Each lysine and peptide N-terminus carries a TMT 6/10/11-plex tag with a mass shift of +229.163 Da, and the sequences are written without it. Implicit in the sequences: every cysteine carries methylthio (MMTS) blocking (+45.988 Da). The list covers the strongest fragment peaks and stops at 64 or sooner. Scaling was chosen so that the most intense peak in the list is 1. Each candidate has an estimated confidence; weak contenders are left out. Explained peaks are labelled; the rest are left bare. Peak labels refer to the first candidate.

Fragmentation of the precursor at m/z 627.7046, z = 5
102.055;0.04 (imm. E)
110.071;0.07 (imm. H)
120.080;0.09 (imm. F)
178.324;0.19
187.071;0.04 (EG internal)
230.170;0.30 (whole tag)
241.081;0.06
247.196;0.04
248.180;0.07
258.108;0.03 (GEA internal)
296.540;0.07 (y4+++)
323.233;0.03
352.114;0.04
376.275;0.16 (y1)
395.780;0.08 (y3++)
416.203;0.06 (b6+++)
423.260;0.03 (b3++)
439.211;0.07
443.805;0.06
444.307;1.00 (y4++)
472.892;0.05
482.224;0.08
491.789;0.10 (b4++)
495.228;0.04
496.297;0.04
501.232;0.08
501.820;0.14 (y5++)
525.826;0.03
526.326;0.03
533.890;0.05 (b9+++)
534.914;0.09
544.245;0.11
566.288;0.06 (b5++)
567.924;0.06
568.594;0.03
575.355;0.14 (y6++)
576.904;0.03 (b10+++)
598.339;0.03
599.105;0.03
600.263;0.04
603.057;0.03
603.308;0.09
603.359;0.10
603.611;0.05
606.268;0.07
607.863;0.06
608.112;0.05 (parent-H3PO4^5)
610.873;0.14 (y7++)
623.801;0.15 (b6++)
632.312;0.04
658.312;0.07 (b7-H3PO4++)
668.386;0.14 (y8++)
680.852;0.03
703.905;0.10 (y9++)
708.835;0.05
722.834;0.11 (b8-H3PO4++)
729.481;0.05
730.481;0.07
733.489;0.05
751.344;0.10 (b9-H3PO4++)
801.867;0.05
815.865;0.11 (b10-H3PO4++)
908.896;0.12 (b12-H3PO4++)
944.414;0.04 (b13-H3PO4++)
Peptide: EKEHCDS(+79.97)EGEADAFDPGKK
Confidence: confident, 99%
Modifications: phosphorylation on S7 | Chemical formula: C119[13C]16H213N28[15N]4O46PS2 | Precursor mass error: -1.4 ppm | Share of listed intensity explained: 64% | Neutral mass: 3133.487 Da

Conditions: The sample analysed here came from Mus musculus. Experimental condition: strain: C57BL/6J; material: quadriceps muscle; extract: TiO2 phosphopeptide enrichment (acetyl-lysine flow-through); sex: female; mixed groups: young, aged, aged + Corylin, pooled reference. The sample was digested using trypsin. Data acquired on Orbitrap Fusion Lumos.